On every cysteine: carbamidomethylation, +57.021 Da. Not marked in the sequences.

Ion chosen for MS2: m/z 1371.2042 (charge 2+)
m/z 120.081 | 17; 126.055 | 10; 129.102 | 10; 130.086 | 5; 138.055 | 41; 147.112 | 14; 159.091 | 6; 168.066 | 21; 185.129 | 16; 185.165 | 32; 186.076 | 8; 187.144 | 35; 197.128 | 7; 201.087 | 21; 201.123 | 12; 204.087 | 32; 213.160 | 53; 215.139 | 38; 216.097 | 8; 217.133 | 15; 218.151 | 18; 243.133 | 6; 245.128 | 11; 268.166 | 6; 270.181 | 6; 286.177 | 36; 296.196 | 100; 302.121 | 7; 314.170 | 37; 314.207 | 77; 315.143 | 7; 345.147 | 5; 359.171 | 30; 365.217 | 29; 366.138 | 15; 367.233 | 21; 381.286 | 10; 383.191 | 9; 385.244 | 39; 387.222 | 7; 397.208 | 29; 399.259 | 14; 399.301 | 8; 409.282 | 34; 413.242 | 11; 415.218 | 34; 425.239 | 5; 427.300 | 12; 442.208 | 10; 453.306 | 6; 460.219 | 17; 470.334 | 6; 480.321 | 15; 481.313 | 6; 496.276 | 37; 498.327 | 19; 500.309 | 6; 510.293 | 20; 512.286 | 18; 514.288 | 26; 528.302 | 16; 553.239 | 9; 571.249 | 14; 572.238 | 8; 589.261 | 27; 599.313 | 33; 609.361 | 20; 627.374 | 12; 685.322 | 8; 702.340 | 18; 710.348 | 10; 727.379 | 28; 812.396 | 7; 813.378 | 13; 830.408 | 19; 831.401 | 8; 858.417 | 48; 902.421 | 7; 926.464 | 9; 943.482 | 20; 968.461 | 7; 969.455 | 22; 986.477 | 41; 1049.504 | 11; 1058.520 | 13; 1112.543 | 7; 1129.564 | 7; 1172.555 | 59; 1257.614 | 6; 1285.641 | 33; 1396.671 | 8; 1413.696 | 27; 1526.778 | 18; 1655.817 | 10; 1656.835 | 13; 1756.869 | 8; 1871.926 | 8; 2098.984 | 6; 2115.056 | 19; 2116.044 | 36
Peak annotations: y1 (147.11), y2 (218.15), y3 (365.22), y4 (512.29), y5 (599.31), y6 (727.38), y7 (858.42), y8 (986.48), y9 (1172.56), y10 (1285.64), y11 (1413.70), y12 (1526.78), y13 (1655.82), y14 (1756.87), y17 (2115.06), b2 (213.16), b3 (314.21), b5 (498.33), b6 (627.37), y1-H2O (129.10), y1-NH3 (130.09), y2-NH3 (201.12), y6-NH3 (710.35), y8-H2O (968.46), y8-NH3 (969.46), y11-NH3 (1396.67), y17-NH3++ (1049.50), b3-H2O (296.20), b4-H2O (409.28), b5-H2O (480.32), b6-H2O (609.36), a2 (185.17), a5 (470.33), IA internal (185.13), TI-CO internal (187.14), TI-H2O internal (197.13), AE internal (201.09), TI internal (215.14), NT internal (216.10), PF-CO internal (217.13), EL internal (243.13), PF internal (245.13), TIA-H2O internal (268.17), TIA internal (286.18), IAE internal (314.17), WQ internal (315.14), PFN internal (359.17), VTIA internal (385.24), TIAE internal (415.22), PFNT internal (460.22), PFNTE internal (589.26), PFNTEL internal (702.34), F immonium (120.08), W immonium (159.09), y13 M+1 (1656.84), y17 M+1 (2116.04)
Leading candidate: IVTIAEPFNTELQLWQMQSFFAK [98%]
Precursor mass error: +0.1 ppm
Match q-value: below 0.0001
From protein: Glutamyl aminopeptidase (Enpep, P16406)
Measured neutral mass: 2740.394 Da

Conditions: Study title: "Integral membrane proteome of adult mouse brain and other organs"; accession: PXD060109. The sample comes from Mus musculus. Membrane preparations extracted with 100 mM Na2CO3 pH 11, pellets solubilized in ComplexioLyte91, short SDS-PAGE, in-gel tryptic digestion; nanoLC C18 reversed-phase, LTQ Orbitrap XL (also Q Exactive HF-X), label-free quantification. Conditions of this sample: genotype: wild type; material: kidney; extract: integral membrane fraction (carbonate-extracted); time: adult. Digestion: trypsin.